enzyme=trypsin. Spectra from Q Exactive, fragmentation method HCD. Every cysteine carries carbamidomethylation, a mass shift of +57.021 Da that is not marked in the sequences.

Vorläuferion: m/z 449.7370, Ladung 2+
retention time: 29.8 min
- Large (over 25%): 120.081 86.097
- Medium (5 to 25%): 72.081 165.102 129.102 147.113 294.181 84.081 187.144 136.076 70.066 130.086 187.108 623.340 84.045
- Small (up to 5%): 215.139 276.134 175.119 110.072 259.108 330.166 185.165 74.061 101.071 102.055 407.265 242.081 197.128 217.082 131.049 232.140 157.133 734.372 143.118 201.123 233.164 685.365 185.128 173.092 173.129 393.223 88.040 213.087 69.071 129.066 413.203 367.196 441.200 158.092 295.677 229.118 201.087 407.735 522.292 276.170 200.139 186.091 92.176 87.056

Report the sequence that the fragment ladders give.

Precursor at m/z 449.7370 and 2+, hence neutral mass 897.459 Da.

With water plus a proton (19.018) as the starting point, the y ladder from the C-terminus reads:
y1 147.113: +128.095 = K
y2 294.181: +147.068 = F
y3 407.265: +113.084 = L/I
y4 522.292: +115.027 = D
y5 623.340: +101.048 = T
Taking the last y ion from MH+ leaves 275.13 = tentatively F + Q, or K + M(+15.99), order unknown

These steps get as far as [gap 275.13]TDLFK, leaving the gaps open. Any L could be I.

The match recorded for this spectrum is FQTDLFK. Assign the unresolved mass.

FQ accounts for the 275.13 gap (calc. 275.127).
Peptide mass: 897.460 Da (calculated).

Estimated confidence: 99%
What each peak is: imm(T) (74.061); imm(Q-17) (84.045); imm(K-17) (84.081); imm(L/I) (86.097); imm(D) (88.040); imm(Q) (101.071); imm(F) (120.081); y1-18 (129.102); y1-17 (130.086); y1 (147.113); DL-28 internal (201.123); TD internal (217.082); DL internal (229.118); b2-17 (259.108); b2 (276.134); y2-18 (276.170); y2 (294.181); TDL internal (330.166); y6-18^2 (367.196); y3 (407.265); y4 (522.292); y5 (623.340); y6-17 (734.372)